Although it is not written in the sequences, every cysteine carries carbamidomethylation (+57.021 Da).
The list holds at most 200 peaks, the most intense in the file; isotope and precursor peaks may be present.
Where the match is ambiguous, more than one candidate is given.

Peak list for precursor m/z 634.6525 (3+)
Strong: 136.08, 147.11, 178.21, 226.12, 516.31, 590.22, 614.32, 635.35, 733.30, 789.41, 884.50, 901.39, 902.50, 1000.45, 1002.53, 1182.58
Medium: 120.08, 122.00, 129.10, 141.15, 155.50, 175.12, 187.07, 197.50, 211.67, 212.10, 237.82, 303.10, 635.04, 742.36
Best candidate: YPNPM(+15.99)NPAVIGTDVIER - 90%
Modifications: oxidation on M5
Theoretical neutral mass: 1900.9353 Da
Mass error: +0.2 ppm
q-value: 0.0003
Measured neutral mass: 1900.936 Da
Order not fixed by the main ion series: Y1-N6, P7-A8, G11-D13, V14-E16
Peak annotations: y1 +R = 175.12 | y4 +VIE = 516.31 | y7 +GTD = 789.41 | y8 +I = 902.50 | b6 = 733.30 | b8 +PA = 901.39 | b9 +V = 1000.45 | y5-NH3 = 614.32 | int PN = 212.10 | immonium Y = 136.08

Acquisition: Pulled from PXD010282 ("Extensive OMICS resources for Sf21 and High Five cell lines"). Organisms in this study: Spodoptera frugiperda and Trichoplusia ni. Peptides were produced with trypsin as the protease. These are deconvoluted peaks, so an ion of higher charge, the precursor included, can appear at its 1+ m/z.